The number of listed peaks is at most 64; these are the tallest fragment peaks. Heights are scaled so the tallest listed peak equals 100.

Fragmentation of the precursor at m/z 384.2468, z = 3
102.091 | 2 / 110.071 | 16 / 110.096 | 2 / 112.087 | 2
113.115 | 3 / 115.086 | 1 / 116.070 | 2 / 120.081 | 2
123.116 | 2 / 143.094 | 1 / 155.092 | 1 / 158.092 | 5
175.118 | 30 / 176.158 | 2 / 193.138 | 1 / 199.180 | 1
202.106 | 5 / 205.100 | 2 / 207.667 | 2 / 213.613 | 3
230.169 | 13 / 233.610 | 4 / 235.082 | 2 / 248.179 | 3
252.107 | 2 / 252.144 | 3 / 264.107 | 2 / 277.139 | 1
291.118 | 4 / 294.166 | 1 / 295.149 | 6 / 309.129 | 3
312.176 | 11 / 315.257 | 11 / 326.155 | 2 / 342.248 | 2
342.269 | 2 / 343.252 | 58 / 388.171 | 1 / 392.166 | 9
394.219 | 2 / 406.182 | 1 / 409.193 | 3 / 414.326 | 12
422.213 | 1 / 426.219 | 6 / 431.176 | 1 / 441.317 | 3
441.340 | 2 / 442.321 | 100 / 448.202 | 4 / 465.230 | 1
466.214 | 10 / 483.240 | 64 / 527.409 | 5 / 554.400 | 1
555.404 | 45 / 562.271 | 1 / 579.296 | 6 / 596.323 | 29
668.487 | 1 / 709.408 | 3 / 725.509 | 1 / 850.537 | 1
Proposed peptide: (tmt)-LVLLGNHR (confidence 60%); or (tmt)-LVILGNHR (confidence 40%)
Leucine and isoleucine cannot be told apart here.
Identified fragments, taking the likeliest candidate: 175.118 = y1; 312.176 = y2; 426.219 = y3; 213.613 = y3^2; 483.240 = y4; 596.323 = y5; 709.408 = y6; 343.252 = b1; 442.321 = b2; 555.404 = b3; 668.487 = b4; 725.509 = b5; 158.092 = y1-17; 294.166 = y2-18; 295.149 = y2-17; 409.193 = y3-17; 205.100 = y3-17^2; 465.230 = y4-18; 466.214 = y4-17; 233.610 = y4-17^2; 579.296 = y5-17; 315.257 = a1; 414.326 = a2; 527.409 = a3; 252.107 = int NH; 309.129 = int GNH; 422.213 = int LGNH; 110.071 = immonium H; 112.087 = immonium R-17; 230.169 = tag ion

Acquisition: Material from Nematostella vectensis was analysed. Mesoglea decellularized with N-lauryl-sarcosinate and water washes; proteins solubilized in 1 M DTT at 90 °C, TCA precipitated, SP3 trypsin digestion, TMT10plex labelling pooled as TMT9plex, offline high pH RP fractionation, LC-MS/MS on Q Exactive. Sample details: material: decellularized mesoglea (extracellular matrix). Protein digestion was performed with trypsin. Instrument of acquisition: Q Exactive.